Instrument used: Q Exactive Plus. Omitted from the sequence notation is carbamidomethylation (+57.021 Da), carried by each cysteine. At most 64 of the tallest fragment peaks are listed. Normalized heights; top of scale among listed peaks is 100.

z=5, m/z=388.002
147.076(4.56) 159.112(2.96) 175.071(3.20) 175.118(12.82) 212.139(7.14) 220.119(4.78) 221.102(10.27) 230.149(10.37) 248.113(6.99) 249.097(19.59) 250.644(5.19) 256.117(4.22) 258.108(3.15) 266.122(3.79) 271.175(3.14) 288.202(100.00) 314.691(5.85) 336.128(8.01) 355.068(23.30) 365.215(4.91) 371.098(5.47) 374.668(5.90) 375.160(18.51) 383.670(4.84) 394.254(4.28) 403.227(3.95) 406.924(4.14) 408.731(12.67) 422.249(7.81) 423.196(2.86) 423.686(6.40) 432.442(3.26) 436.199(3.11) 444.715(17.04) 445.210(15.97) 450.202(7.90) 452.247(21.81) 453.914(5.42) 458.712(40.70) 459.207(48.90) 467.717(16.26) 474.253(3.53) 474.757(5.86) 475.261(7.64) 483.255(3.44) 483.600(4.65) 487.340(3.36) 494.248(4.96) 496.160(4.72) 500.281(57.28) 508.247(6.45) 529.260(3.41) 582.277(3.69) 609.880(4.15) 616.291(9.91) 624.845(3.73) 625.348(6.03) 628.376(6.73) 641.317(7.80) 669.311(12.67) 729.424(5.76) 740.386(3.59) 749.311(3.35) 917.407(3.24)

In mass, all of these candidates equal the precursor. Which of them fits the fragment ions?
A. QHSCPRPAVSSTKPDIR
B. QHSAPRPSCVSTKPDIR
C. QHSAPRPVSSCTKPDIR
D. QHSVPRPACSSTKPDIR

It's A: QHSCPRPAVSSTKPDIR.

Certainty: confident
Assigned peaks:
m/z 147.076: internal SS-CO
m/z 175.071: internal SS
m/z 175.118: y1
m/z 212.139: internal TK-H2O
m/z 230.149: internal TK
m/z 248.113: b2-H2O
m/z 249.097: b2-NH3
m/z 250.644: y4^2
m/z 256.117: b6^3
m/z 266.122: b2
m/z 271.175: y2-NH3
m/z 288.202: y2
m/z 314.691: y5^2
m/z 336.128: b3-NH3
m/z 365.215: y6^2
m/z 374.668: b6-H2O^2
m/z 375.160: b6-NH3^2
m/z 383.670: b6^2
m/z 403.227: y3
m/z 408.731: y7^2
m/z 422.249: internal PRPA
m/z 423.196: b7-H2O^2
m/z 423.686: b7-NH3^2
m/z 452.247: y8^2
m/z 458.712: b8-H2O^2
m/z 459.207: b8-NH3^2
m/z 467.717: b8^2
m/z 483.255: y4-NH3
m/z 496.160: b4-NH3
m/z 500.281: y4
m/z 508.247: b9-H2O^2
m/z 628.376: y5
m/z 729.424: y6
m/z 749.311: b6-NH3
m/z 917.407: b8-NH3